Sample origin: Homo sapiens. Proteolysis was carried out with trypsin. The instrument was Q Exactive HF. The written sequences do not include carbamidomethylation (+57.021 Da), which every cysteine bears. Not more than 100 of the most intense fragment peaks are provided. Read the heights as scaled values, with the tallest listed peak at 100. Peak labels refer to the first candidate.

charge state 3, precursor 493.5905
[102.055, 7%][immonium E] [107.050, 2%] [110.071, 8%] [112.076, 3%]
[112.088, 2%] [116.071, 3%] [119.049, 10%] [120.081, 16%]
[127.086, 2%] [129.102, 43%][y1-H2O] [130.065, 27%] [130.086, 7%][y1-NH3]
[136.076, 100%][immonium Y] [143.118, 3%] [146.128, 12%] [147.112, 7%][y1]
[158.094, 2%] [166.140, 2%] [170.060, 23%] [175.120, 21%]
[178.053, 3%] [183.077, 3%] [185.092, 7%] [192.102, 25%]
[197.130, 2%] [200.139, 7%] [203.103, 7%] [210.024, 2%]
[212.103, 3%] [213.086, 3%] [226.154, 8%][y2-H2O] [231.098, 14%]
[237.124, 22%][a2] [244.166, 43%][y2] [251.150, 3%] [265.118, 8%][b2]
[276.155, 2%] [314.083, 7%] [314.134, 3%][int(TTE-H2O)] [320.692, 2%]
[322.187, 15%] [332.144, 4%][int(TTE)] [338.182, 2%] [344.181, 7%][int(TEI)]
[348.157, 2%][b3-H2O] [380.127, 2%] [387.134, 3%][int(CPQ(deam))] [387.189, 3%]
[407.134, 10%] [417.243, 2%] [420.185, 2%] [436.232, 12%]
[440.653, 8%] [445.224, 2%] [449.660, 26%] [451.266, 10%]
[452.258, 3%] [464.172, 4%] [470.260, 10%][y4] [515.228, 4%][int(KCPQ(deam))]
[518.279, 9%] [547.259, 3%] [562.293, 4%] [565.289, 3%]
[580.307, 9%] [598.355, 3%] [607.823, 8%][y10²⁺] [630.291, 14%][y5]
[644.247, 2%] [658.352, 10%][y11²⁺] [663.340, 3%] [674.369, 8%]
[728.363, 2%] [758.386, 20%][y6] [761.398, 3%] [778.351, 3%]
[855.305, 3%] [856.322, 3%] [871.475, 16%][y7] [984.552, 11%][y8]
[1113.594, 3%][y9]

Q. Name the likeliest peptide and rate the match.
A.
1. YTTEIIKCPQ(deam)PK	0.98

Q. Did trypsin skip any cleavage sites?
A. 1 missed, following K7.

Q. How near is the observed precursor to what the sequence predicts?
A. That is an error of +0.7 ppm, since the calculated m/z is 493.5902.

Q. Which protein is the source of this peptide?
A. Complement C1r subcomponent (C1R, P00736), residues 302 to 313.